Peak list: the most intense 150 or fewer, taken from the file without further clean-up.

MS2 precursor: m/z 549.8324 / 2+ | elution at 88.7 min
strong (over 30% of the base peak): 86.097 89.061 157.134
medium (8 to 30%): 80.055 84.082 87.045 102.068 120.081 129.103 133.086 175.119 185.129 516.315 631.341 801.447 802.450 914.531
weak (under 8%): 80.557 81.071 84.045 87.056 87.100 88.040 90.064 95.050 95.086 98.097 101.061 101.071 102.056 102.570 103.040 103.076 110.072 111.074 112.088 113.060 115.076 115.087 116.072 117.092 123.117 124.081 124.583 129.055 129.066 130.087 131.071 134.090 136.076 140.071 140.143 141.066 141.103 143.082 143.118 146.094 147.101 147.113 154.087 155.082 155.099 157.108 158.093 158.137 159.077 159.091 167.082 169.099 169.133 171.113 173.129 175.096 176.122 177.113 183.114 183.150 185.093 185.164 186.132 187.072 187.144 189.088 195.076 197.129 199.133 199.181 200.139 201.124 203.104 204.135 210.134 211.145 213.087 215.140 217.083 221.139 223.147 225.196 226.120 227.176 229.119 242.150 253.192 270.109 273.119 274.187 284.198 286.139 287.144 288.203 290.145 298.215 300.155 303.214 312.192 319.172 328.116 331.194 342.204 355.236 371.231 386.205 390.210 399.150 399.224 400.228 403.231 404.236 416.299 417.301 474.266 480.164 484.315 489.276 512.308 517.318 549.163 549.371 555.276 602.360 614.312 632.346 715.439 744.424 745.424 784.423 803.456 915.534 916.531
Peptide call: ALLGLDLIDR (very high, 99%)
Chemical formula: C49H87N13O15
Theoretical neutral mass: 1097.6445 Da
Mass error: +5.3 ppm
Intensity explained: 53%
Cleavages seen: 8 of 9
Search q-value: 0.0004
Protein match: Enhanced intracellular survival protein (MSMEG_3513, A0QY29)
Protein's organism: Mycolicibacterium smegmatis
Neutral mass: 1097.650 Da
Order not fixed by the main ion series: A1-L2
What each peak is: 175.12 y1; 290.15 y2; 403.23 y3; 516.32 y4; 631.34 y5; 744.42 y6; 801.45 y7; 914.53 y8; 185.13 b2; 298.22 b3; 355.24 b4; 157.11 y1-H2O; 158.09 y1-NH3; 273.12 y2-NH3; 386.21 y3-NH3; 614.31 y5-NH3; 784.42 y7-NH3; 157.13 a2; 143.12 internal LG-CO; 171.11 internal LG; 199.18 internal LL-CO; 201.12 internal LD-CO; 227.18 internal LL; 229.12 internal LD; 284.20 internal LLG; 286.14 internal GLD; 342.20 internal LDL; 399.22 internal LGLD; 86.10 imm L/I; 88.04 imm D; 112.09 imm R-NH3; 87.10 imm L/I iso1; 158.14 a2 iso1; 176.12 y1 iso1; 186.13 b2 iso1; 287.14 internal GLD iso1; 400.23 internal LGLD iso1; 404.24 y3 iso1; 517.32 y4 iso1; 632.35 y5 iso1; 745.42 y6 iso1; 802.45 y7 iso1; 803.46 y7 iso2; 915.53 y8 iso1; 916.53 y8 iso2

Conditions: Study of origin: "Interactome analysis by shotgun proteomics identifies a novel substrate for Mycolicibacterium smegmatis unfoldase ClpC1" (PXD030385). The analysed material came from Mycolicibacterium smegmatis MC2 155. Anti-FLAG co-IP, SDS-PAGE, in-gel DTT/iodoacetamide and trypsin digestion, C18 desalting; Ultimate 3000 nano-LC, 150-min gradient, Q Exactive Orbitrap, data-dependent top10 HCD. The sample: strain: MC2155; treatment: anti-FLAG co-immunoprecipitation. Digestion protease: trypsin. Data acquired on Q Exactive.